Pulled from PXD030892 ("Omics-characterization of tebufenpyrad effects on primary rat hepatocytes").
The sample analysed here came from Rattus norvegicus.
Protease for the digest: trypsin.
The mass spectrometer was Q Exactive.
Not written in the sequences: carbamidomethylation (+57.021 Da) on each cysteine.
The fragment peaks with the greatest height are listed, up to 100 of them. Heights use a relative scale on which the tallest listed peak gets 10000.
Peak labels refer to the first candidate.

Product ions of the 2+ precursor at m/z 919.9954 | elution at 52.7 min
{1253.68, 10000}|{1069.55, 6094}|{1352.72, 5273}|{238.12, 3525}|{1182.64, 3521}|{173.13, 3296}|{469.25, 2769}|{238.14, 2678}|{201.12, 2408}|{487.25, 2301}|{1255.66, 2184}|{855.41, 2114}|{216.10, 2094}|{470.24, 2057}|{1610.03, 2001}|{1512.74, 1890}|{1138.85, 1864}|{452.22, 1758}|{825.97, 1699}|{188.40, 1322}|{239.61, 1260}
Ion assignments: y7 = 855.41 | y9 +TL = 1069.55 | y10 +L = 1182.64 | y11 +A = 1253.68 | y12 +V = 1352.72 | b2 +TV = 201.12 | b5 +NTA = 487.25 | b5-H2O = 469.25 | a2 = 173.13 | internal-NT = 216.10
What it could be:
- TVNTAVALTLSCFGTKR: 0.90
Chemical formula: C79H135N23O25S
Theoretical neutral mass: 1837.9720 Da
Precursor mass error: +2.3 ppm
Intensity explained: 64%
Bonds covered: 6 of 16
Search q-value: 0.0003
From protein: Arginase-1 (Arg1, P07824)
Stretches of unproven order: T1-V2, N3-A5, T9-L10, S11-R17